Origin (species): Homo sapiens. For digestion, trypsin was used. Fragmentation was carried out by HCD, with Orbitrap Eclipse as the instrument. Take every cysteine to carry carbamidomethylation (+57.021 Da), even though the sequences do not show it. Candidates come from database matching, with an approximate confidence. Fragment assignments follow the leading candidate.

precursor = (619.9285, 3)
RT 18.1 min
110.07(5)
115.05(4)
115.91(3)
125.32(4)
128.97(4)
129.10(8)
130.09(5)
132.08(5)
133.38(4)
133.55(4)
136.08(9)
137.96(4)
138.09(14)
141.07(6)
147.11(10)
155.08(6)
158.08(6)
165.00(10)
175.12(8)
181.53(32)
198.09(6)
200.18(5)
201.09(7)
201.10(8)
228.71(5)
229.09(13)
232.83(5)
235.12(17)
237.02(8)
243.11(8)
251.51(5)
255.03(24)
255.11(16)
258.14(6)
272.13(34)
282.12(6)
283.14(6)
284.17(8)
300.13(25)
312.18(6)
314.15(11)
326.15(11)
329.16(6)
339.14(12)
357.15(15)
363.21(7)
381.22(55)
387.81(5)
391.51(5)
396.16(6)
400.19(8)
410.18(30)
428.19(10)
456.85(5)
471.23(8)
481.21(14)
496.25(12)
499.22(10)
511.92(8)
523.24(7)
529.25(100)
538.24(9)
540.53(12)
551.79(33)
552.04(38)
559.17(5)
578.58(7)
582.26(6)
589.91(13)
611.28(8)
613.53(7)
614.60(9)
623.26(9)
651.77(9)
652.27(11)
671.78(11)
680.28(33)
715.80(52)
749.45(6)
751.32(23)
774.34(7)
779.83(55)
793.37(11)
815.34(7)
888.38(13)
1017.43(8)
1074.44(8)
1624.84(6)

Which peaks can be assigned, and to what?
147.11 -> y1 +K; 284.17 -> y2 +H; 381.22 -> y3 +P; 496.25 -> y4 +D; 611.28 -> y5 +D; 774.34 -> y6 +Y; 888.38 -> y7 +N; 1017.43 -> y8 +E; 1074.44 -> y9 +G; 623.26 -> y12 2+ +GGG; 651.77 -> y13 2+ +G; 680.28 -> y14 2+ +G; 715.80 -> y15 2+ +A; 751.32 -> y16 2+ +A; 779.83 -> y17 2+ +G; 815.34 -> y18 2+ +A; 115.05 -> b2 +GG; 229.09 -> b4 +GG; 300.13 -> b5 +A; 357.15 -> b6 +G; 428.19 -> b7 +A; 499.22 -> b8 +A; 129.10 -> y1-H2O; 130.09 -> y1-NH3; 363.21 -> y3-H2O; 282.12 -> b5-H2O; 339.14 -> b6-H2O; 410.18 -> b7-H2O; 481.21 -> b8-H2O; 538.24 -> b9-H2O; 201.10 -> a4; 272.13 -> a5; 329.16 -> a6; 400.19 -> a7; 471.23 -> a8; 235.12 -> int(PH); 243.11 -> int(GGGA); 110.07 -> H immonium; 136.08 -> Y immonium; 652.27 -> y13 2+ isotope

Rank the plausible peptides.
GGGGAGAAGGGGGGENYDDPHK
Certainty: almost certain

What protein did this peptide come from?
Heterogeneous nuclear ribonucleoprotein L (HNRNPL, P14866), residues 76 to 97.